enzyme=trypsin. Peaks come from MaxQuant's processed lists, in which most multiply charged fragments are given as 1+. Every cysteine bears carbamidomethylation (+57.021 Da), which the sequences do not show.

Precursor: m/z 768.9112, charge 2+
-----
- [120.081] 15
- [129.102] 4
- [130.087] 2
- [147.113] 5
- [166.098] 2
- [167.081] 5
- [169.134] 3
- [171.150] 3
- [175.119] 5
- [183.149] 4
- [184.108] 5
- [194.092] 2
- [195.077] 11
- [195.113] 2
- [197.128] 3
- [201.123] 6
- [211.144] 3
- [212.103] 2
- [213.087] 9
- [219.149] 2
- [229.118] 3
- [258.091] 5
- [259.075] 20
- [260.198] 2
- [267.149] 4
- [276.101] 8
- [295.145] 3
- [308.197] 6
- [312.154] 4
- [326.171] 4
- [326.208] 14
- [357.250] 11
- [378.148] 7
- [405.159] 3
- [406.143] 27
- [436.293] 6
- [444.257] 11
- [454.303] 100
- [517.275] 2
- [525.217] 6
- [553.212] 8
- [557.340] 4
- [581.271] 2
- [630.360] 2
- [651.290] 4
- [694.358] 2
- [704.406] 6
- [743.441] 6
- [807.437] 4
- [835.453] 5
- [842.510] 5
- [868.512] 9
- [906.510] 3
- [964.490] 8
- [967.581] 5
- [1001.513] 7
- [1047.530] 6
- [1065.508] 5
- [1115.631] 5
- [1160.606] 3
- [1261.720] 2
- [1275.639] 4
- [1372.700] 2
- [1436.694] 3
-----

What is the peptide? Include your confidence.
QM(ox)FFVVSLDPPIK [almost certain]

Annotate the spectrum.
{"120.081": "immonium F", "129.102": "y1-H2O", "130.087": "y1-NH3", "147.113": "y1", "183.149": "internal-PI-CO", "195.113": "internal-PP", "201.123": "internal-SL", "211.144": "internal-PI", "212.103": "b2-CH4SO", "213.087": "internal-DP", "229.118": "internal-LD", "258.091": "b2-H2O", "259.075": "b2-NH3", "260.198": "y2", "267.149": "internal-FF-CO", "276.101": "b2", "295.145": "internal-FF", "308.197": "internal-PPI", "326.171": "internal-LDP", "357.250": "y3", "405.159": "b3-H2O", "406.143": "b3-NH3", "436.293": "y4-H2O", "454.303": "y4", "553.212": "b4-NH3", "651.290": "b5-H2O", "868.512": "y8", "967.581": "y9", "1065.508": "b9-H2O", "1261.720": "y11", "1372.700": "b12-H2O"}